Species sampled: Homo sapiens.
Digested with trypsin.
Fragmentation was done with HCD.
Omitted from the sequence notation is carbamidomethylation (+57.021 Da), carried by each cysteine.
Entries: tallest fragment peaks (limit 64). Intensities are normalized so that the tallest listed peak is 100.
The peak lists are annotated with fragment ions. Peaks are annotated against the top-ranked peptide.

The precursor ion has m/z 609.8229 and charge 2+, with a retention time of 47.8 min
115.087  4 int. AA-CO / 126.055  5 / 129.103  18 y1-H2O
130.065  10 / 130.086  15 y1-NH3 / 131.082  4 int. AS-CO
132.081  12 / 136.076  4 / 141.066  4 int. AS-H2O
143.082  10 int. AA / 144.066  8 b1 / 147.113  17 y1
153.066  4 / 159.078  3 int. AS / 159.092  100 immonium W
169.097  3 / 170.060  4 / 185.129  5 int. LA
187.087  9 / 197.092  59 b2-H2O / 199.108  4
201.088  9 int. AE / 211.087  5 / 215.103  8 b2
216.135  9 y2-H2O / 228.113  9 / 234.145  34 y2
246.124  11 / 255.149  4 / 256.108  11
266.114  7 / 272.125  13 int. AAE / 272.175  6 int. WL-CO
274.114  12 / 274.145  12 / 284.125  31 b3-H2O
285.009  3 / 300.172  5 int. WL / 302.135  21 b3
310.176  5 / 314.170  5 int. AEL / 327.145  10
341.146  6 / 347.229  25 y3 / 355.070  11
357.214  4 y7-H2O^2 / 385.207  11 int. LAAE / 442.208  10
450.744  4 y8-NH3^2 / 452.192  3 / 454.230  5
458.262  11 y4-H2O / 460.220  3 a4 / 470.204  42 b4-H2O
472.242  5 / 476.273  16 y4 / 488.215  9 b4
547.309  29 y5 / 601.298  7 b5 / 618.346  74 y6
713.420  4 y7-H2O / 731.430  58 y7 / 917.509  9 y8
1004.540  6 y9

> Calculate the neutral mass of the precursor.
By the relation M = (m/z − 1.00728) × 2, M is 1217.631 Da.

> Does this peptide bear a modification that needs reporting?
Yes. On the peptide: acetylation on the N-terminus.

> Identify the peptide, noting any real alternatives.
(+42.01)-TASWLAAELSK (prob. 99%)

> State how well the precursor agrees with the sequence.
Error +1.7 ppm vs. calculated m/z 609.8219.

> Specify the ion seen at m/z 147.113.
At m/z 147.113: y1, corresponding to the last residue (K), charge 1+.